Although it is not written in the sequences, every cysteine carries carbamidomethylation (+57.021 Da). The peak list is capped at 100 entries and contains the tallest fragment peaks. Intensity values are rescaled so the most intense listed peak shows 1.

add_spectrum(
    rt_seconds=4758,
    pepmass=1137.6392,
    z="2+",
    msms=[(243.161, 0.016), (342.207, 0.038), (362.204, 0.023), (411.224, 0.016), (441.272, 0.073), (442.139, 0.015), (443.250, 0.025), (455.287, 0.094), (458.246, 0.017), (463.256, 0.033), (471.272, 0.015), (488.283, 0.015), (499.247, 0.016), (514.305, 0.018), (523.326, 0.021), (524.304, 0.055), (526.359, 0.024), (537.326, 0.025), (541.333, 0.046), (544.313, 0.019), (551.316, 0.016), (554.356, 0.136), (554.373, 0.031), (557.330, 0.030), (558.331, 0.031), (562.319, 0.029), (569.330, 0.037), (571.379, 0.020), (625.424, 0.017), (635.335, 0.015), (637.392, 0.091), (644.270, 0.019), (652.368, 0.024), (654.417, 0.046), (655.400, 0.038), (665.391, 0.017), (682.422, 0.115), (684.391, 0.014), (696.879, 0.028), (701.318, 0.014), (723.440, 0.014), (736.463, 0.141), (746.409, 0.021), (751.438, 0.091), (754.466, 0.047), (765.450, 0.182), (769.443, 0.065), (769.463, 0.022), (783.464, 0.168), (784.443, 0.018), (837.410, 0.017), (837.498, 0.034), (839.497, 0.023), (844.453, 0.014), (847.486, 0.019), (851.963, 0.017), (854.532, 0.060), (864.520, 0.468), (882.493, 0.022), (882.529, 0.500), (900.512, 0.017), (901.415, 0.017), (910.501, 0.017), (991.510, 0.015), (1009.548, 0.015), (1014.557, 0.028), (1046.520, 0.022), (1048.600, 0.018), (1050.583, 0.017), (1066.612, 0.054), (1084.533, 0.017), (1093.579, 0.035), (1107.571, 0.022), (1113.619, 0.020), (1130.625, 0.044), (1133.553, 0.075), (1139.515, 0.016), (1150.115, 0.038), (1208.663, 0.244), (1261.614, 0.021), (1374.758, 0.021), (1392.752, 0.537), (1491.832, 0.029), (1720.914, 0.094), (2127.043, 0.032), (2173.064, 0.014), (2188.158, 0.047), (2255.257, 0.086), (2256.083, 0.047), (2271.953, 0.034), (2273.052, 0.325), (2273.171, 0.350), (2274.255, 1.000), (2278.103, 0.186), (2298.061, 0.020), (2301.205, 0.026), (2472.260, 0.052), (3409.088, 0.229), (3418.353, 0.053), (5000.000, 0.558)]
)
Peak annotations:
m/z 342.207: b3+
m/z 362.204: y4+
m/z 441.272: internal DILV
m/z 455.287: b4+
m/z 463.256: y5+
m/z 526.359: a5+
m/z 544.313: y6-H2O+
m/z 554.356: b5+
m/z 562.319: y6+
m/z 654.417: a6+
m/z 665.391: b6-NH3+
m/z 682.422: b6+
m/z 696.879: y15++
m/z 746.409: y16++
m/z 765.450: b7-H2O+
m/z 783.464: b7+
m/z 851.963: y18-H2O++
m/z 854.532: a8+
m/z 864.520: b8-H2O+
m/z 882.493: y9-H2O+
m/z 882.529: b8+
m/z 900.512: y9+
m/z 910.501: y19++
m/z 1014.557: y11+
m/z 1048.600: b10-H2O+
m/z 1066.612: b10+
m/z 1208.663: y13+
m/z 1374.758: b14+
m/z 1392.752: y15+
m/z 1491.832: y16+
m/z 1720.914: y18+
First choice: LDILVQTVPSPPGGPLQVTASGK
ID confidence: confident
Molecular formula: C102H172N26O32
Precursor mass error: +0.3 ppm
Cleavages seen: 12 of 22

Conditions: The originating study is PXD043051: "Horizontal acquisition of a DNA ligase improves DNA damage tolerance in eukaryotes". Organism(s): Adineta vaga. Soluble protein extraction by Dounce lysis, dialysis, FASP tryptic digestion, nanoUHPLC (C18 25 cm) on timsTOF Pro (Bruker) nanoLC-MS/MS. The sample: material: whole animal soluble protein extract. Proteolysis was carried out with trypsin. Which instrument? timsTOF Pro.